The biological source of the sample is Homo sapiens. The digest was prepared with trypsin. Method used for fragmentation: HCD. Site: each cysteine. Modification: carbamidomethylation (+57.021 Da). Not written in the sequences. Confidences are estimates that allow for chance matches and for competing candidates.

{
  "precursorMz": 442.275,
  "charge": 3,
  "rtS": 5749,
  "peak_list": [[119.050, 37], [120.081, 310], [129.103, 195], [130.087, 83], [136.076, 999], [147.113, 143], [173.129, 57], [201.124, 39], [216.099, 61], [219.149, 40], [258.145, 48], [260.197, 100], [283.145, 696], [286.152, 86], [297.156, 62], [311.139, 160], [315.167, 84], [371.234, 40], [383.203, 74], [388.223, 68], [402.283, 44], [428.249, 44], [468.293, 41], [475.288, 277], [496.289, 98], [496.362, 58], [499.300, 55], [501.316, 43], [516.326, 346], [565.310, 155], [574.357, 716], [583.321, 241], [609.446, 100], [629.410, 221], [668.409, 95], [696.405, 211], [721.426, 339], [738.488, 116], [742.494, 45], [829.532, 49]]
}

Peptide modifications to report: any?
No, there is none to report.

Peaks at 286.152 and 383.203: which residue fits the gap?
A residue mass of 97.053, that of proline (P), matches the observed gap of 97.051.

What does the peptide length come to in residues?
The peptide has 11 residues.

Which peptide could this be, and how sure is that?
REPLSLINVRK (prob. 0.99)

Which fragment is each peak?
147.113 y1 | 402.283 y3 | 516.326 y4 | 629.410 y5 | 742.494 y6 | 829.532 y7 | 286.152 b2 | 383.203 b3 | 496.289 b4 | 583.321 b5 | 696.405 b6 | 129.103 y1-H2O | 130.087 y1-NH3 | 499.300 y4-NH3 | 565.310 b5-H2O | 468.293 a4 | 668.409 a6 | 428.249 SLIN internal

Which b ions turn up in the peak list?
b2, b3, b4, b5 and b6.

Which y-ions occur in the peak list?
y1, y3, y4, y5, y6 and y7.